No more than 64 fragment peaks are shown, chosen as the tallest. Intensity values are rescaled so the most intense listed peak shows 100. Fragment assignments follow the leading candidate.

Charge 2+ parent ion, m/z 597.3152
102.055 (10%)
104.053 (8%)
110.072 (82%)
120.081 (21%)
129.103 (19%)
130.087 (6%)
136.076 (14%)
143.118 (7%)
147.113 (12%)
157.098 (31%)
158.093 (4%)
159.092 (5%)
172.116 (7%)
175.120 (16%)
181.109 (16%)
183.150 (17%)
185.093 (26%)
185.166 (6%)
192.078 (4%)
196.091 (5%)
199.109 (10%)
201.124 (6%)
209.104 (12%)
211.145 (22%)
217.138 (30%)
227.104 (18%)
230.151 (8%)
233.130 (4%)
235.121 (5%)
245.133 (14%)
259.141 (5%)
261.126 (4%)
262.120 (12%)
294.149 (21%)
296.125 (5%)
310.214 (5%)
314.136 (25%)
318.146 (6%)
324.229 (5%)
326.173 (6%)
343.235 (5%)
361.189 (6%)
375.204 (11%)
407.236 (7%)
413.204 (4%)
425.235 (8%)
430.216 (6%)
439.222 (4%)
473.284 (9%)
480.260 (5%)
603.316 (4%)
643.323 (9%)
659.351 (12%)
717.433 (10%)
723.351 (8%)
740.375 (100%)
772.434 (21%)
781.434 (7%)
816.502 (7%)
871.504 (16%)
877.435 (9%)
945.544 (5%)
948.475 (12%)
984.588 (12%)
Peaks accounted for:
102.055 immonium E
104.053 immonium M
120.081 immonium F
129.103 y1-18
130.087 y1-17
147.113 y1
157.098 a2
185.093 b2
230.151 y2-64
294.149 y2
296.125 b3-18
314.136 b3
326.173 int PEV
343.235 y3-64
361.189 int VFN
375.204 int FNL
407.236 y3
413.204 b4
717.433 y6-64
781.434 y6
816.502 y7-64
945.544 y8-64
Peptide candidates:
1. SPEVFNLIM[+15.9949]K	confident
PTMs: oxidation on M9; Elemental formula: C54H88N12O16S; Calculated mass: 1192.6162 Da; Precursor mass error: -0.3 ppm; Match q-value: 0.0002; Residues the ladder does not order: S1-P2, F5-L7

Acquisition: Sample conditions: organism: human gut metagenome; material: feces; clinical group: healthy. Protease: trypsin. The fragmentation method was HCD, and the measurements were made on orbitrap.